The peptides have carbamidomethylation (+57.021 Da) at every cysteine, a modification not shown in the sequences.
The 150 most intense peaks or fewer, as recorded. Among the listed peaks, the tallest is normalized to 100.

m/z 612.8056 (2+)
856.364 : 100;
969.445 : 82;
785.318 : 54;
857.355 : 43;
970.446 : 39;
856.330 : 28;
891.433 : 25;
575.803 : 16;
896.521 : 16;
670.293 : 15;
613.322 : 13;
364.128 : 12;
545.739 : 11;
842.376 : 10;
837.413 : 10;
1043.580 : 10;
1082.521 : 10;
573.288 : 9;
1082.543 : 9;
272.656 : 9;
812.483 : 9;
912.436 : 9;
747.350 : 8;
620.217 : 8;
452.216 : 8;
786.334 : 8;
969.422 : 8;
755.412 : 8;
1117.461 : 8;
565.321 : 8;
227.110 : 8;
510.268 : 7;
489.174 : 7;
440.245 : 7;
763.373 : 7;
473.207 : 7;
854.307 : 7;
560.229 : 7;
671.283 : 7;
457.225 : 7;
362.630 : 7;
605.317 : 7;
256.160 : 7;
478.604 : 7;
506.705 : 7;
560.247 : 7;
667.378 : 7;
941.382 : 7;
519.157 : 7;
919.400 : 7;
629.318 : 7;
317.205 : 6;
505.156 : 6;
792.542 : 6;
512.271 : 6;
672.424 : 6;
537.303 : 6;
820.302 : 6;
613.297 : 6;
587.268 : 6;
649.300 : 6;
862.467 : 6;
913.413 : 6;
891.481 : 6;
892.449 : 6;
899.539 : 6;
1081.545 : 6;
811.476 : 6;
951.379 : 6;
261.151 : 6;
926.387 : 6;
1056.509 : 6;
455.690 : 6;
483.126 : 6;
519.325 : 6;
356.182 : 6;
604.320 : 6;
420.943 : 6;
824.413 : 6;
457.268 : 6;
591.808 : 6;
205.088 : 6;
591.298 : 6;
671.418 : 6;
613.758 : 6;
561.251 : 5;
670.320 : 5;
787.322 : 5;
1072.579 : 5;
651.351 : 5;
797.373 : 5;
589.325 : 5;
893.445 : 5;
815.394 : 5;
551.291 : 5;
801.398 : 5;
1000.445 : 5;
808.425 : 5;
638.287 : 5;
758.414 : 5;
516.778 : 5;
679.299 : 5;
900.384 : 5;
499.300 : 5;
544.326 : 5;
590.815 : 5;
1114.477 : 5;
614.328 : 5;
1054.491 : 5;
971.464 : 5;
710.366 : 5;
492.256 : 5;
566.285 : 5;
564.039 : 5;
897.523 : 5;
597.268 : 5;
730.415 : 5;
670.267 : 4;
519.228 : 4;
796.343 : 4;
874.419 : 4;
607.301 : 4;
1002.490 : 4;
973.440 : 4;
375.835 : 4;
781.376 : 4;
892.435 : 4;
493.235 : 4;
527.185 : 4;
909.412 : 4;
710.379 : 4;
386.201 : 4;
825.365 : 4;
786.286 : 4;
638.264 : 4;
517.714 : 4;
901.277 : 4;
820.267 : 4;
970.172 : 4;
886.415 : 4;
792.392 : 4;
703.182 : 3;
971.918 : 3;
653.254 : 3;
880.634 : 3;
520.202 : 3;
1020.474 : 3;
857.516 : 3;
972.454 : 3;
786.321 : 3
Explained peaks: 510.268 -> y4; 670.293 -> y5; 785.318 -> y6; 856.364 -> y7; 969.445 -> y8; 1082.521 -> y9; 256.160 -> b3; 492.256 -> y4-H2O; 493.235 -> y4-NH3; 537.303 -> b6-H2O; 786.321 -> y6 M+1; 970.446 -> y8 M+1
Rank 1: AAIIADCSTFR
Confidence: almost certain
Modified residues: only the fixed ones
Chemical formula: C52H85N15O17S
Precursor mass error: -0.2 ppm
Explained intensity: 27%
Source protein: Eukaryotic translation initiation factor 4 gamma 3 (Eif4g3, Q80XI3)
Precursor neutral mass: 1223.597 Da
Residues the ladder does not order: S8-R11

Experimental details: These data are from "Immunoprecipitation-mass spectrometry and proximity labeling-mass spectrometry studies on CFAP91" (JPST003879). Source organism: Mus musculus. The study asks which proteins interact with or lie close to the radial spoke 3 protein CFAP91 in mouse testis and sperm. Testis lysates from wild-type mice and from Cfap91 knockout mice rescued with a CFAP91-BioID2-3xFLAG transgene were immunoprecipitated with anti-FLAG. Sperm from the same genotypes were biotin-labelled and streptavidin pull-downs were analysed by LC-MS/MS. Experimental condition: method: nanoLC-MS/MS, timsTOF Pro. The peptides come from proteins digested with trypsin.